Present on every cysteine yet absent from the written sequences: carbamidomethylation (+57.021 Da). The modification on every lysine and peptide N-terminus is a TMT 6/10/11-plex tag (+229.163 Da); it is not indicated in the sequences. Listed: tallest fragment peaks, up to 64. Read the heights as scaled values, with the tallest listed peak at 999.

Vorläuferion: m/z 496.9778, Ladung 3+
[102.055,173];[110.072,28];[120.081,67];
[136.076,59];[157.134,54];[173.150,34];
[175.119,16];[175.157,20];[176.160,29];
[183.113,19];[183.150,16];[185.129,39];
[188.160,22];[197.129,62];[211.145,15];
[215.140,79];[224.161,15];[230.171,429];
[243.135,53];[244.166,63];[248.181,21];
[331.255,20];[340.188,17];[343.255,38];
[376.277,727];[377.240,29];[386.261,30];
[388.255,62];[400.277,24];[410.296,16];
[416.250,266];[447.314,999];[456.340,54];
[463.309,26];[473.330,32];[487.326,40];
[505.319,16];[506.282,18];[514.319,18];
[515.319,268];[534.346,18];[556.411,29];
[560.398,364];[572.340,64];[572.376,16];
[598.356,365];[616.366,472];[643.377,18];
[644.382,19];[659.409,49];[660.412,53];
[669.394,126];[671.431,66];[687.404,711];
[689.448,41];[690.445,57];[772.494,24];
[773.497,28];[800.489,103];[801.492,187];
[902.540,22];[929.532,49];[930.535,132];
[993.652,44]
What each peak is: 102.055 E immonium, 157.134 int. AL-CO, 185.129 int. AL, 215.140 int. LE-CO, 224.161 y2++, 230.171 tag ion, 243.135 int. LE, 376.277 y1, 388.255 a1, 416.250 b1, 447.314 y2, 487.326 a2, 515.319 b2, 560.398 y3, 598.356 b3-H2O, 616.366 b3, 659.409 a4, 669.394 b4-H2O, 671.431 y4-H2O, 687.404 b4, 772.494 a5, 800.489 b5, 929.532 b6
Proposed peptide: WVTALELAK - 0.99
PTMs: only the fixed ones
Formula: C65[13C]8H119N13[15N]2O17
Calculated monoisotopic mass: 1487.9117 Da
Explained intensity: 78%
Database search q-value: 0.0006
Source protein: Oxysterol-binding protein 1 (OSBP, P22059)
Protein positions: 172-180
Species: Homo sapiens
Observed mass: 1487.912 Da
Order not fixed by the main ion series: none

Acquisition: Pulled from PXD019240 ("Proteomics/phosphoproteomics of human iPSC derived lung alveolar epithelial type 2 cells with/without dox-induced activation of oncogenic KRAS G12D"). The specimen is from Homo sapiens. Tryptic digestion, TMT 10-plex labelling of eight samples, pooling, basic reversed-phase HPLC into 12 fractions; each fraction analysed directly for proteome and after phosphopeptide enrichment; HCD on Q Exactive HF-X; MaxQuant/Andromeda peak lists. Recorded for this sample: strain: iPSC line with NKX2-1 GFP and SFTPC tdTomato reporters; material: iPSC-derived alveolar epithelial type 2 cells; genotype: doxycycline-inducible KRAS G12D in AAVS1; extract: whole proteome; tmt mix: doxycycline vs vehicle. Protein cleavage by trypsin. Instrument for these spectra: Q Exactive HF-X. The software merged each recognised isotope cluster into one peak at charge 1.